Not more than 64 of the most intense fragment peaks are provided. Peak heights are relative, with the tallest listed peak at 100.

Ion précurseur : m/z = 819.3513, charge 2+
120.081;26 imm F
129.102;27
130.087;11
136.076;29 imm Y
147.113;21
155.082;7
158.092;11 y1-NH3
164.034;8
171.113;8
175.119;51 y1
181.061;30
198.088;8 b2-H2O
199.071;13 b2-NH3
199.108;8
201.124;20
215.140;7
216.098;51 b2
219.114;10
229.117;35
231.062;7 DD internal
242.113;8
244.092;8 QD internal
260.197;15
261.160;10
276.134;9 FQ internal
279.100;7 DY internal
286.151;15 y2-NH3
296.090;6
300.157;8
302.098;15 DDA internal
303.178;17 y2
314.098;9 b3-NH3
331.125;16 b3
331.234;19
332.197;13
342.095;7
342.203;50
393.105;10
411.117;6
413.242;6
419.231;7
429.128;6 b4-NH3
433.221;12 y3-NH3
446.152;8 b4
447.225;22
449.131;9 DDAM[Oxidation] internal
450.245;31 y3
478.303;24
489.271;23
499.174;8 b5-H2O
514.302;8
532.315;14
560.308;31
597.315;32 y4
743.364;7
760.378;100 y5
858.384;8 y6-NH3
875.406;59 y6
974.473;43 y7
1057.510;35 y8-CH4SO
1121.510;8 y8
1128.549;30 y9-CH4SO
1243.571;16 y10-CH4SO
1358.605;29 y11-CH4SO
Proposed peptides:
#1 SQDDAM[Oxidation]VDYFFQR (prob. 99%)
Molecular formula: C71H100N18O25S; Precursor error: +3.2 ppm; Matched intensity: 60%; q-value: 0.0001; Protein: Pumilio homolog 1 (PUM1, Q14671); Residues: 75-87; Order not fixed by the main ion series: S1-Q2

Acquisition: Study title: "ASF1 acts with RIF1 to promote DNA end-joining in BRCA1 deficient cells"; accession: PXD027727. Source species: Homo sapiens. The sample: strain: HEK293T; material: cells; genotype: overexpression of SFB-tagged ASF1B; treatment: bait: SFB-ASF1B; extract: tandem affinity purification. Proteolysis was carried out with trypsin. How were the spectra acquired? On Q Exactive HF, using HCD.